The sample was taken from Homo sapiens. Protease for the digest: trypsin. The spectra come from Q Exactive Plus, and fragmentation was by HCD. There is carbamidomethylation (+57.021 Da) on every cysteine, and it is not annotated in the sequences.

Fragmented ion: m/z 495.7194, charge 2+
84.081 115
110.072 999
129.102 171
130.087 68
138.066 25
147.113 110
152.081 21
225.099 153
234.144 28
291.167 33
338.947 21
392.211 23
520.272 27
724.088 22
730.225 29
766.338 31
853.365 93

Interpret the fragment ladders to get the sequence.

The uncharged mass of the precursor at m/z 495.7194 (2+) is 989.424 Da.

y ions: C-terminus first, starting mass water plus a proton (19.018):
y1 147.113: +128.095 = K
y2 234.144: +87.031 = S
y3 291.167: +57.023 = G
y4 392.211: +101.044 = T
y5 520.272: +128.061 = Q
y7 766.338: +246.066 = maybe D + M; order not shown
y8 853.365: +87.027 = S
From the last y ion to the whole peptide (MH+): 137.07 = H

These steps get as far as HS(246.066 Da)QTGSK, leaving the gaps open.

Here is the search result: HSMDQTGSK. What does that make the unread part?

MD weighs 246.067, for the gap of 246.066.
The peptide's calculated mass is 989.424 Da.

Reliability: confident, 99%
Explained peaks:
ion	m/z
y1 +K	147.11
y2 +S	234.14
y3 +G	291.17
y4 +T	392.21
y5 +Q	520.27
y7 +MD	766.34
y8 +S	853.37
b2 +HS	225.10
y1-H2O	129.10
y1-NH3	130.09
Imm-K-NH3	84.08
Imm-H	110.07